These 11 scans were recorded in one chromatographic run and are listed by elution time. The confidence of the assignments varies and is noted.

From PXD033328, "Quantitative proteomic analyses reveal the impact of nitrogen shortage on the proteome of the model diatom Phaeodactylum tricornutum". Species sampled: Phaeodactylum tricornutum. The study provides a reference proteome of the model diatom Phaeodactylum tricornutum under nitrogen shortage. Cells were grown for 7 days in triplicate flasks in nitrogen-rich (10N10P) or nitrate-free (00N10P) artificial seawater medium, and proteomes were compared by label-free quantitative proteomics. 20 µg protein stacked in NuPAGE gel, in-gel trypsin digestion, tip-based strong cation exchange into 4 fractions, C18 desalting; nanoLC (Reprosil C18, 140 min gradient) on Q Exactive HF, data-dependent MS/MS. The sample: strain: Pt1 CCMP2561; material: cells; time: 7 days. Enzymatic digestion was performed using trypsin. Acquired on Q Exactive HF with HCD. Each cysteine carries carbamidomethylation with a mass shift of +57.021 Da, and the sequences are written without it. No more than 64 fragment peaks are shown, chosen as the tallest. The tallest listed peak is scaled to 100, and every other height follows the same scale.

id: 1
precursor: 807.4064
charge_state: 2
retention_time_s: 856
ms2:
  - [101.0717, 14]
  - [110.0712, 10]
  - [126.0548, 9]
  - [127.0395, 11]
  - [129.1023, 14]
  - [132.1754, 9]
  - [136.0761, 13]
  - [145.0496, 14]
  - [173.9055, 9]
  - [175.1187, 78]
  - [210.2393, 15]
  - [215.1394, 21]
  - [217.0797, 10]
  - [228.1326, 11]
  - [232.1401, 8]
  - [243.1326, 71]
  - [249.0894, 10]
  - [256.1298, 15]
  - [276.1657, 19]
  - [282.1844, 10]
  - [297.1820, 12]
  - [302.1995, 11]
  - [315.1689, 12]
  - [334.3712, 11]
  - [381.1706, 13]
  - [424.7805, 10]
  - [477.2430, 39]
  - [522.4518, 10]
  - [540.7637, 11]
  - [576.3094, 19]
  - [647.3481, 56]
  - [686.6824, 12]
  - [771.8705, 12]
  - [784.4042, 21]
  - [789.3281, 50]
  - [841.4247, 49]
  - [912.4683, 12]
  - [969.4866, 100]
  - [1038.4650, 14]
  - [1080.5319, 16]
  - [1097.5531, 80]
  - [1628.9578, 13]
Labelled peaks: Imm-Q (101.0717), Imm-H (110.0712), y1 (175.1187), a2 (215.1394), int ES (217.0797), int VQ (228.1326), b2 (243.1326), y2 (276.1657), y4 (477.2430), y11-NH3^2+ (540.7637), y5 (576.3094), y6 (647.3481), y7 (784.4042), y8 (841.4247), y9 (912.4683), y10 (969.4866), y11-NH3 (1080.5319), y11 (1097.5531)
Best candidate: LESSVQGAGHAVSNTR selected as M+1
Confidence in the match: 99%
PTMs: none | Bond coverage: 11 of 15 | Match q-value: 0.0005 | Measured neutral mass: 1612.798 Da (M+1 peak)

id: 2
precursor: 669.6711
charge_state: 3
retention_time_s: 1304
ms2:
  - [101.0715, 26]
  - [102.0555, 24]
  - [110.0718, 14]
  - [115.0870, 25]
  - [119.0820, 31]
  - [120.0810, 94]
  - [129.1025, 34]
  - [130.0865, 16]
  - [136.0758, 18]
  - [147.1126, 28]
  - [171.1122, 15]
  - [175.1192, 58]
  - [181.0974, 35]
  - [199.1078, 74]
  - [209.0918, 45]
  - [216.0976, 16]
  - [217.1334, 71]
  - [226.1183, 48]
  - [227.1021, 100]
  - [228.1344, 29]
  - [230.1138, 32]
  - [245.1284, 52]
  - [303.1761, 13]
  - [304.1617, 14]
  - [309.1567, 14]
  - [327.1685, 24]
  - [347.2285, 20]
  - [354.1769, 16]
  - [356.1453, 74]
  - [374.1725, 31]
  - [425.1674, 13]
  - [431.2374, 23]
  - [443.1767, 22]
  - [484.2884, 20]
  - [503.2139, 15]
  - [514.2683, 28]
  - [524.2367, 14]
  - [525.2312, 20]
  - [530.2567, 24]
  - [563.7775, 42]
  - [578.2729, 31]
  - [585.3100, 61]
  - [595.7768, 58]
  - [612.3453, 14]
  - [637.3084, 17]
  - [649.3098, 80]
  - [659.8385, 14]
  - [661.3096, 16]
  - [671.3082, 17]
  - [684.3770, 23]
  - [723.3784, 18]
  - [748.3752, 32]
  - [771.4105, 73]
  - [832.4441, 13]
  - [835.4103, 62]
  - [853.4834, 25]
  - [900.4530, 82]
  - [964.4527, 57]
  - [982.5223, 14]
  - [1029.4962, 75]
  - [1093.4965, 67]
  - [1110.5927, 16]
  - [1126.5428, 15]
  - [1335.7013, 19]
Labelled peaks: Imm-Q (101.0715), a1 (102.0555), Imm-H (110.0718), y1-H2O (129.1025), y1-NH3 (130.0865), y1 (147.1126), a2 (199.1078), b2-H2O (209.0918), b2 (227.1021), int PTQ-H2O (309.1567), int PTQ (327.1685), y3 (347.2285), int QPQ (354.1769), y4 (484.2884), b5-H2O (525.2312), y5 (612.3453), y11-NH3^2+ (659.8385), y6-NH3 (723.3784), y7 (853.4834), y8 (982.5223), y9 (1110.5927), y11 (1335.7013)
Best candidate: EPTQSQPQQELQQHSLK selected as M+1
Confidence in the match: 99%
PTMs: none | Bond coverage: 9 of 16 | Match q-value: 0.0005 | Measured neutral mass: 2005.991 Da (M+1 peak)

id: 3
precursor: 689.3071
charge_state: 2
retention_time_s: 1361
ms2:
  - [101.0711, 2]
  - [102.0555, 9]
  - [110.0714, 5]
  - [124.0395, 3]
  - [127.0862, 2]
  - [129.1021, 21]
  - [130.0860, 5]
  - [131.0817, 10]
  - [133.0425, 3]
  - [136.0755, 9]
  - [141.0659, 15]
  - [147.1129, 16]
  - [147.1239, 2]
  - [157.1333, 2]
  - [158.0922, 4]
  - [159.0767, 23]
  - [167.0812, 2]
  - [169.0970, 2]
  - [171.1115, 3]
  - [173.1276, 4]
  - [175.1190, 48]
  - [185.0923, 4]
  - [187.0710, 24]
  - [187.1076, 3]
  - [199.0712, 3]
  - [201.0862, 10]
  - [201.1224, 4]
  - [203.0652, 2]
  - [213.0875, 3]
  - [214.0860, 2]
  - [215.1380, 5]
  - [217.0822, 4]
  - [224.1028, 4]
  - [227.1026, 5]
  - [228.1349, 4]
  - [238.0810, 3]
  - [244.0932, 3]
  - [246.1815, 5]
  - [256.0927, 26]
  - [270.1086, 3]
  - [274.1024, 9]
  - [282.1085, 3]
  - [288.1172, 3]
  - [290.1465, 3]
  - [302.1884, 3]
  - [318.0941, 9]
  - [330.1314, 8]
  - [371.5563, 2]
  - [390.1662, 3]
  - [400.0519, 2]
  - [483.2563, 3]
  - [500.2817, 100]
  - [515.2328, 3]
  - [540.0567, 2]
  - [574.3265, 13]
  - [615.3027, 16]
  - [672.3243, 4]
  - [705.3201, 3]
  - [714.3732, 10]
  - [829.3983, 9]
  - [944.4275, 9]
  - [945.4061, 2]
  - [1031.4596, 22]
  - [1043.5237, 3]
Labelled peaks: Imm-E (102.0555), y1-NH3 (158.0922), a2 (159.0767), y1 (175.1190), int DP-CO (185.0923), b2 (187.0710), int ES-H2O (199.0712), int SD (203.0652), int DP (213.0875), int ES (217.0822), b3-H2O (256.0927), int ESA-H2O (270.1086), b3 (274.1024), int ESA (288.1172), y2 (290.1465), int SDD (318.0941), y4-NH3 (483.2563), y4 (500.2817), y5 (615.3027), y6 (714.3732), y7 (829.3983), y8 (944.4275), y9 (1031.4596)
Best candidate: GESASDDVDPIDR selected as M+2
Confidence in the match: 99%
PTMs: none | Bond coverage: 10 of 12 | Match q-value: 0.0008 | Measured neutral mass: 1376.600 Da (M+2 peak)

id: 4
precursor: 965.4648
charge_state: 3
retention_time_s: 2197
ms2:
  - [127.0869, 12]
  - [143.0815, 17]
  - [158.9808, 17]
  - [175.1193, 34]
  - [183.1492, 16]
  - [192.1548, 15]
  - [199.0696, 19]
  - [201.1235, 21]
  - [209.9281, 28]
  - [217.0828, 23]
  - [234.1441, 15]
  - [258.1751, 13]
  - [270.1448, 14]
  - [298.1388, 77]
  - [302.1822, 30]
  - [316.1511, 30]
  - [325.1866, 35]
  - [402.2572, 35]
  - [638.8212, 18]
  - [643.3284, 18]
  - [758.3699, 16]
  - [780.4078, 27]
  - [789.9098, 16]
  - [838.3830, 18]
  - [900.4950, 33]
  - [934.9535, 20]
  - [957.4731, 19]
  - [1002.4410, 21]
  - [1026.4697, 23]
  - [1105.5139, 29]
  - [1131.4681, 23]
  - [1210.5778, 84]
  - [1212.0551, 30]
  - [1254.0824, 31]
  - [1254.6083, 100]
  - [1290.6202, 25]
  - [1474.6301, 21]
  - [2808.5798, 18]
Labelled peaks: y1 (175.1193), b2-H2O (199.0696), b2 (217.0828), int ATP (270.1448), b3-H2O (298.1388), b3 (316.1511), y3 (402.2572), y20^2+ (1026.4697), y22^2+ (1105.5139), y24^2+ (1210.5778), y25^2+ (1254.0824)
Best candidate: DTVASPIASSTTTTSTATPEAEADADARR selected as M+1
Confidence in the match: 90%
PTMs: none | Bond coverage: 8 of 28 | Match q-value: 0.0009 | Measured neutral mass: 2893.373 Da (M+1 peak)

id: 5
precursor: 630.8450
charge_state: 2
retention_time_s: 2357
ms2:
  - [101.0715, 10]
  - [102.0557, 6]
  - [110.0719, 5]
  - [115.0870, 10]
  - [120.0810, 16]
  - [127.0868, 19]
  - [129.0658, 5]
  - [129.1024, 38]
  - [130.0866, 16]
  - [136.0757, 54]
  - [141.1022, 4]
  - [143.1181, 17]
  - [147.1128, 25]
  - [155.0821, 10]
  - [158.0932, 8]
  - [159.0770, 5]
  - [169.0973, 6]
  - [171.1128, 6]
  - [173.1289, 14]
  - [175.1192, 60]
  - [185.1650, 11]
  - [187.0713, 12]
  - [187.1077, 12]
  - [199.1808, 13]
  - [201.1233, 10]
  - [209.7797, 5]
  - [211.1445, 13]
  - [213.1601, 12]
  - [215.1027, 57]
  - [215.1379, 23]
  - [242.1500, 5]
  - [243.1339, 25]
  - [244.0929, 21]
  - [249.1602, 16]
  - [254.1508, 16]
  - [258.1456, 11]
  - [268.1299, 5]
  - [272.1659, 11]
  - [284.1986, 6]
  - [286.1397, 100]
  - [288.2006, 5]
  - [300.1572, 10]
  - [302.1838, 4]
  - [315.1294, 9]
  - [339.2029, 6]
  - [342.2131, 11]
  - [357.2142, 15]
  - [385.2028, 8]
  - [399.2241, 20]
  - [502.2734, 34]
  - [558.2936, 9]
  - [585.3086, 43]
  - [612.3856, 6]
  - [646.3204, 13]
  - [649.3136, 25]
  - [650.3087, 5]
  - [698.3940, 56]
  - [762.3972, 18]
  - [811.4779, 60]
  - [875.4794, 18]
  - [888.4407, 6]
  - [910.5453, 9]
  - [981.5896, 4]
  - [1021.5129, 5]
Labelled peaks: y1-NH3 (158.0932), y1 (175.1192), a2 (187.1077), b2 (215.1027), a3 (258.1456), b3-H2O (268.1299), int AVL (284.1986), b3 (286.1397), int DAVL (399.2241), y5 (502.2734), y6-CH4SO (585.3086), y6 (649.3136), y7-CH4SO (698.3940), y7 (762.3972), y8-CH4SO (811.4779), y8 (875.4794), y9-CH4SO (910.5453), y10-CH4SO (981.5896)
Best candidate: VDAVLLM[+15.9949]GGNVR selected as M+1
Confidence in the match: 50%
Close rivals: VDAVLIM[+15.9949]GGNVR selected as M+1, probability 50%
Measured neutral mass: 1259.675 Da (M+1 peak)

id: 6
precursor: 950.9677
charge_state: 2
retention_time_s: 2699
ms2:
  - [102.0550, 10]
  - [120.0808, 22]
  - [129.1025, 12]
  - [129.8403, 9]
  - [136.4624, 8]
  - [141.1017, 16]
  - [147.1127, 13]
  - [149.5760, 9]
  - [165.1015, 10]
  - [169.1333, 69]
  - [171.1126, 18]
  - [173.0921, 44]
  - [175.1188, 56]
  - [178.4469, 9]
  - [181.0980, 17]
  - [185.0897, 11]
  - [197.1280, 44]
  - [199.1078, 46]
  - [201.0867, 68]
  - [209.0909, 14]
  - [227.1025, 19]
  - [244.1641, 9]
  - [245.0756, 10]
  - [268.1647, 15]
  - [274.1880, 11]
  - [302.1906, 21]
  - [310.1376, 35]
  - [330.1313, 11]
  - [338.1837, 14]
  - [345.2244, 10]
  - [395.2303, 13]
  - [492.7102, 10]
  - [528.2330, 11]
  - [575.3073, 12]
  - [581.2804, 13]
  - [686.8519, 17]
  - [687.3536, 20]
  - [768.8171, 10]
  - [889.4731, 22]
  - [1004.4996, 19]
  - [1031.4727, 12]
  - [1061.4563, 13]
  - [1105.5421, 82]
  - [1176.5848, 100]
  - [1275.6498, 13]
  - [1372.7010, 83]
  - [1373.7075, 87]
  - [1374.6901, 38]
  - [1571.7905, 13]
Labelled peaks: Imm-E (102.0550), int PV-CO (169.1333), int VA (171.1126), a2 (173.0921), y1 (175.1188), int PT-H2O (181.0980), int PV (197.1280), int PT (199.1078), b2 (201.0867), int EP-H2O (209.0909), int EP (227.1025), int PVA (268.1647), b3 (330.1313), y3 (345.2244), int PTPV (395.2303), b5 (528.2330), y5 (575.3073), y13^2+ (686.8519), y13^2+ isotope (687.3536), y8 (889.4731), y9 (1004.4996), y10 (1105.5421), y11 (1176.5848), y12 (1275.6498), y13 (1372.7010), y13 isotope (1373.7075)
Best candidate: AEEPTPVATDNSLTEVAR selected as M+1
Confidence in the match: 99%
PTMs: none | Bond coverage: 11 of 17 | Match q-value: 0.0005 | Measured neutral mass: 1899.921 Da (M+1 peak)

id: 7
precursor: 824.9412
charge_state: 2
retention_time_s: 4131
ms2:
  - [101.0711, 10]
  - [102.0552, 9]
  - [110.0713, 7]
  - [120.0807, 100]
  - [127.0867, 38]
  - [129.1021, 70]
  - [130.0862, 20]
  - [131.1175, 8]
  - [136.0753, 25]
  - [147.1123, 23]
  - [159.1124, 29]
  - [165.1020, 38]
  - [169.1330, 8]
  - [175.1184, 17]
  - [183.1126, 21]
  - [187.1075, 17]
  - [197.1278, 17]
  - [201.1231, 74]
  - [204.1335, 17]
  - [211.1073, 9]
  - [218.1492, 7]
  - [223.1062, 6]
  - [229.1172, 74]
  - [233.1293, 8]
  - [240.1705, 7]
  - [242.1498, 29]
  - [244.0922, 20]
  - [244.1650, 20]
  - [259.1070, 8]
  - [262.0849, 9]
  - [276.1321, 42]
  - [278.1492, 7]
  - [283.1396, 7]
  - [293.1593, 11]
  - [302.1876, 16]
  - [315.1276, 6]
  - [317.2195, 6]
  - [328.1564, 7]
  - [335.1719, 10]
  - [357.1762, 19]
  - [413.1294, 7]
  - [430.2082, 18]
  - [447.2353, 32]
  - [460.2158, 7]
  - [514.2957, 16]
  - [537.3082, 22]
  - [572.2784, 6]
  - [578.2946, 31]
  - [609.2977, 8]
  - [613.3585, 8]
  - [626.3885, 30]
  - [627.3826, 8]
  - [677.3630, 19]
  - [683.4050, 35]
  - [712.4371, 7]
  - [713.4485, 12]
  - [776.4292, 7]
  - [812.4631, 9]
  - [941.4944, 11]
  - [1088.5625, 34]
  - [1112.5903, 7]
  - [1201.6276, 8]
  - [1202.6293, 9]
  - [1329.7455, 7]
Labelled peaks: Imm-Q (101.0711), a1 (102.0552), y1-H2O (129.1021), y1-NH3 (130.0862), y1 (147.1123), y2-NH3 (187.1075), a2 (201.1231), y2 (204.1335), b2-H2O (211.1073), b2 (229.1172), int QDA (315.1276), y3 (317.2195), int IQD (357.1762), y5-CH4SO (514.2957), y5 (578.2946), y6 (677.3630), y7-CH4SO (712.4371), y7 (776.4292), y11-CH4SO (1112.5903)
Best candidate: EVIQDADVVVNM[+15.9949]IGK selected as M+3
Confidence in the match: 90%
PTMs: oxidation on M12 | Bond coverage: 7 of 14 | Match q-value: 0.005 | Measured neutral mass: 1647.868 Da (M+3 peak)

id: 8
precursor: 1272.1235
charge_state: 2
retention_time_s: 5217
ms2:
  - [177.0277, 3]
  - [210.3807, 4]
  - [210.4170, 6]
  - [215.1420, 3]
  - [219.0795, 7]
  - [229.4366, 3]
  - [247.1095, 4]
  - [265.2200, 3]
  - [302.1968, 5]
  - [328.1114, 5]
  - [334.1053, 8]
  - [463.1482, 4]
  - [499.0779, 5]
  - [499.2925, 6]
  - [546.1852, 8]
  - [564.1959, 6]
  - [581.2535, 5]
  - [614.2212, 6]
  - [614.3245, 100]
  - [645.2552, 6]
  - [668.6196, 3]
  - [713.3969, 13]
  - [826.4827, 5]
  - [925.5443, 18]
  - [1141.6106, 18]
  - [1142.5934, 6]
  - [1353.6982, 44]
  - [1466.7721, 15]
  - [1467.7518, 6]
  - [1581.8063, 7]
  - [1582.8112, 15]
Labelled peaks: b2 (219.0795), b3 (334.1053), b4 (463.1482), b5-H2O (546.1852), b5 (564.1959), y6 (614.3245), b6-H2O (645.2552), y7 (713.3969), y8 (826.4827), y9 (925.5443), y11 (1141.6106), y13 (1353.6982), y14 (1466.7721), y15 (1581.8063), y15 isotope (1582.8112)
Best candidate: M[+15.9949]ADETVQAVDLPDTDVLVPGAVRD selected as M+1
Confidence in the match: 99%
PTMs: oxidation on M1 | Bond coverage: 12 of 23 | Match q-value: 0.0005 | Measured neutral mass: 2542.232 Da (M+1 peak)

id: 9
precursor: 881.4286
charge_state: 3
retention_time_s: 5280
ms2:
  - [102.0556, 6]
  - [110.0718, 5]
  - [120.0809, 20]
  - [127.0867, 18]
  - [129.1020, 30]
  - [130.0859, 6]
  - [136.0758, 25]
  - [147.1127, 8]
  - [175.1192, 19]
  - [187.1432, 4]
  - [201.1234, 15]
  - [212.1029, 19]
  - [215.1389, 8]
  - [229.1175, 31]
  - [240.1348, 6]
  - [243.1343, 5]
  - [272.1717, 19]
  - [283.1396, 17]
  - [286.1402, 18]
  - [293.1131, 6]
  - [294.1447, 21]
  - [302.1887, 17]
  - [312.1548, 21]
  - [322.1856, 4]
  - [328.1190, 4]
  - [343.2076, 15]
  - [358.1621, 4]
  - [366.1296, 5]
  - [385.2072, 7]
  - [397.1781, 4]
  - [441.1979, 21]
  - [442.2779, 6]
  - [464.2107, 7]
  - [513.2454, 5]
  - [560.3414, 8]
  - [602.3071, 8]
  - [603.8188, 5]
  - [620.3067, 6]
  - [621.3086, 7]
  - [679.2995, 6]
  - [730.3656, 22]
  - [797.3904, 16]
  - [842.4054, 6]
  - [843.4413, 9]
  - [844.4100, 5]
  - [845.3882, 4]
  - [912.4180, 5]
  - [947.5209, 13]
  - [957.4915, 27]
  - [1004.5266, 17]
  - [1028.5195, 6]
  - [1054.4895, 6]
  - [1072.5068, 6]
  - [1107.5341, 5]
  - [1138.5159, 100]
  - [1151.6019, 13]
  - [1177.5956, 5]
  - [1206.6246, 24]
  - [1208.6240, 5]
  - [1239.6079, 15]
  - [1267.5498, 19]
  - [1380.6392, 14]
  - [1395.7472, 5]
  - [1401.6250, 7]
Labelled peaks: a1 (102.0556), Imm-H (110.0718), Imm-F (120.0809), y1 (175.1192), y2 (272.1717), int PNA (283.1396), y3 (343.2076), y4 (442.2779), int HFLD (513.2454), y5 (602.3071), y11^2+ (620.3067), b6-H2O (679.2995), y6 (730.3656), b15^2+ (842.4054), y7 (843.4413), y8 (957.4915), y9 (1028.5195), b9-H2O (1054.4895), b9 (1072.5068), y11 (1239.6079)
Best candidate: ETSEIHFLDLTDPNANLQCVAPR selected as M+2
Confidence in the match: 99%
PTMs: only the fixed ones | Bond coverage: 11 of 22 | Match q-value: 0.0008 | Measured neutral mass: 2641.264 Da (M+2 peak)

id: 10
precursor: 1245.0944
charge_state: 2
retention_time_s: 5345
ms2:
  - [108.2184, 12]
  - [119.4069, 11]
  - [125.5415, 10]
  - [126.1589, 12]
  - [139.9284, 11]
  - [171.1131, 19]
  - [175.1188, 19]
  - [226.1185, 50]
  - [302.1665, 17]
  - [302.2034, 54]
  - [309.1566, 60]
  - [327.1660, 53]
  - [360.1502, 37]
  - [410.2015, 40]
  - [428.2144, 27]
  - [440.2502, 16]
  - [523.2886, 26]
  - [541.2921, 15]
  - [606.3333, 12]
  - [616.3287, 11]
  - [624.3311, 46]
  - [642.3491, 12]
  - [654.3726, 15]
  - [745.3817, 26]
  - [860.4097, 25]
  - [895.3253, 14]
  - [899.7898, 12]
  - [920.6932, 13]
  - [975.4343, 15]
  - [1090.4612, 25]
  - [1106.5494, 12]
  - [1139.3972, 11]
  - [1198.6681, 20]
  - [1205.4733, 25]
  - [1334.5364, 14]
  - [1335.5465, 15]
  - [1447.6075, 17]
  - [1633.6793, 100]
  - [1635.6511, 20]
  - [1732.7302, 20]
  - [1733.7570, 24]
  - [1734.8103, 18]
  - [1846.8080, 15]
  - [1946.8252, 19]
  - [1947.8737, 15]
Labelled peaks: a2 (171.1131), y1 (175.1188), int PQ (226.1185), b3-H2O (309.1566), b3 (327.1660), b4-H2O (410.2015), b4 (428.2144), int PQTL (440.2502), b5-H2O (523.2886), b5 (541.2921), b6-H2O (624.3311), b6 (642.3491), y6 (745.3817), y7 (860.4097), y8 (975.4343), y9 (1090.4612), y10 (1205.4733), y11 (1334.5364), y11 isotope (1335.5465), y12 (1447.6075), y14 (1633.6793), y15 (1732.7302)
Best candidate: TPQTLTLVGELEDDDDEEALQR selected as M+2
Confidence in the match: 99%
PTMs: none | Bond coverage: 14 of 21 | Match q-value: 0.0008 | Measured neutral mass: 2488.174 Da (M+2 peak)

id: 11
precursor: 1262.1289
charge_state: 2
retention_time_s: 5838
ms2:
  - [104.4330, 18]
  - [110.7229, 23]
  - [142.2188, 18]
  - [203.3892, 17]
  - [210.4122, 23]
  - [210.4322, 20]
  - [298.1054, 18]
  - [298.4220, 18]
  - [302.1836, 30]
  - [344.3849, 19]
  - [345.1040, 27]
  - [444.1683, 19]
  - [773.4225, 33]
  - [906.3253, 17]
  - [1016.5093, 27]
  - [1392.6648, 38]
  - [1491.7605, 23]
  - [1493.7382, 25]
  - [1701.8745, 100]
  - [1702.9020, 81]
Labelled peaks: int DND (345.1040), int DNDV (444.1683), y8 (773.4225), y11 (1016.5093), y14 (1392.6648), y15 (1491.7605), y17 (1701.8745)
Best candidate: TIDNDVYPIVQTFGADTAAVQGAR selected as M+1
Confidence in the match: 55%
Close rivals: something unlisted, probability 45%
Measured neutral mass: 2522.243 Da (M+1 peak)